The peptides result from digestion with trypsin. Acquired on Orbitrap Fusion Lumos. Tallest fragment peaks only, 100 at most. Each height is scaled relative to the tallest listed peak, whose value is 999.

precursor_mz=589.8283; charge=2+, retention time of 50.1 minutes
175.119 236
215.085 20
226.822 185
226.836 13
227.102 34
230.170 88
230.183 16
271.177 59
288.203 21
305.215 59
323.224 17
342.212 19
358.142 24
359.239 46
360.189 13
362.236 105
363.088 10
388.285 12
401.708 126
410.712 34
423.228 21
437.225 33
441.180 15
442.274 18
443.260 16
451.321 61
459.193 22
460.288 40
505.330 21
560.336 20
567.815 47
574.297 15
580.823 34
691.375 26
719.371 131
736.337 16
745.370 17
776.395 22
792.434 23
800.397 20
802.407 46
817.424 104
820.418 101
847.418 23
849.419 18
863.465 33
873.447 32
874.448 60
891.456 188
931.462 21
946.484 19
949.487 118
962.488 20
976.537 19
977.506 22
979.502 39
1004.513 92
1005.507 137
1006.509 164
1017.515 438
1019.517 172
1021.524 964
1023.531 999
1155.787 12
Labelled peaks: 175.119 = y1 +R | 288.203 = y2 +L | 359.239 = y3 +A | 460.288 = y4 +T | 817.424 = y7 +PEM | 362.236 = b1 +[TMTpro]-G | 719.371 = b4 +PEM | 820.418 = b5 +T | 891.456 = b6 +A | 271.177 = y2-NH3 | 342.212 = y3-NH3 | 442.274 = y4-H2O | 443.260 = y4-NH3 | 574.297 = y5-NH3 | 800.397 = y7-NH3 | 802.407 = b5-H2O | 873.447 = b6-H2O | 560.336 = a3 | 691.375 = a4 | 863.465 = a6 | 580.823 = precursor-H2O++ | 358.142 = int(PEM) | 459.193 = int(PEMT) | 305.215 = whole tag
Peptide matches: {"[TMTpro]-GPEMTALR": "99%"}
Modified residues: a TMTpro tag on the N-terminus
Chemical formula: C44[13C]7H88N12[15N]2O15S
Error: -2.5 ppm
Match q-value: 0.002
Neutral mass: 1177.642 Da